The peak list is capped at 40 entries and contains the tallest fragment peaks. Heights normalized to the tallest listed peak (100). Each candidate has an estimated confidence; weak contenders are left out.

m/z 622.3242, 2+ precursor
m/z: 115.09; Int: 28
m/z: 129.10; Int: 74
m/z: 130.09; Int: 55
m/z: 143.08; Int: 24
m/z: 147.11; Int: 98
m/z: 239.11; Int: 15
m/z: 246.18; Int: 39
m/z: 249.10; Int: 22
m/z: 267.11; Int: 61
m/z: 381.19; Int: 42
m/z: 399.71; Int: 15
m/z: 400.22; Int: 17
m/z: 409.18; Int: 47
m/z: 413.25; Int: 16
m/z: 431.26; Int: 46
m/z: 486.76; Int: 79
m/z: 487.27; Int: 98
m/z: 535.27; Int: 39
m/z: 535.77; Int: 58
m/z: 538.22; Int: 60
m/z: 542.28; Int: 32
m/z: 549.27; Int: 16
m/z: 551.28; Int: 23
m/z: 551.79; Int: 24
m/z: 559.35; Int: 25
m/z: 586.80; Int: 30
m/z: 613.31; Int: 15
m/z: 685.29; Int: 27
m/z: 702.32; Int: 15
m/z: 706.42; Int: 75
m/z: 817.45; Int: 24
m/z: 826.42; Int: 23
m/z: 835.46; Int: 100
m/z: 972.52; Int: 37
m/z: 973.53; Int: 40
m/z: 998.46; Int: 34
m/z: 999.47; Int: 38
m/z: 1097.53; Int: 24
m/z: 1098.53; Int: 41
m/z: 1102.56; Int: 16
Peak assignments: 147.11 = y1 +K, 246.18 = y2 +V, 431.26 = y5 +GGA, 559.35 = y6 +K, 706.42 = y7 +F, 835.46 = y8 +E, 972.52 = y9 +H, 486.76 = y9++, 551.28 = y10++ +E, 586.80 = y11++ +A, 143.08 = b2 +AA, 409.18 = b4 +EH, 538.22 = b5 +E, 685.29 = b6 +F, 998.46 = b10, 1097.53 = b11 +V, 549.27 = b11++, 129.10 = y1-H2O, 130.09 = y1-NH3, 817.45 = y8-H2O, 542.28 = y10-H2O++, 115.09 = a2, 381.19 = a4, 613.31 = prec-H2O++, 239.11 = internal-EH-CO, 249.10 = internal-EH-H2O, 267.11 = internal-EH, 551.79 = y10++ M+1, 973.53 = y9 M+1, 999.47 = b10 M+1
Sequence: AAEHEFKGGAVK
Estimated confidence: 99%
Modifications: none; Formula: C55H86N16O17; From protein: Lipoprotein (Fjoh_3984, A5FCS9); Species: Flavobacterium johnsoniae; Measured neutral mass: 1242.634 Da; Order taken from the database: G8-A10

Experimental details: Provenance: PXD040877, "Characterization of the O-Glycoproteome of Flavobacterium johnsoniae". Sample origin: Flavobacterium johnsoniae UW101. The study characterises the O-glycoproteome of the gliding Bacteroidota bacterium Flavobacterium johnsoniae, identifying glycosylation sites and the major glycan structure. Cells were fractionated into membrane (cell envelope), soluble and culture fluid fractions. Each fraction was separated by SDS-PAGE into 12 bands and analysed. Recorded for this sample: strain: UW101; extract: SDS-PAGE gel bands, trypsin digest. The proteins were cleaved with trypsin. Measured on Orbitrap Fusion Lumos.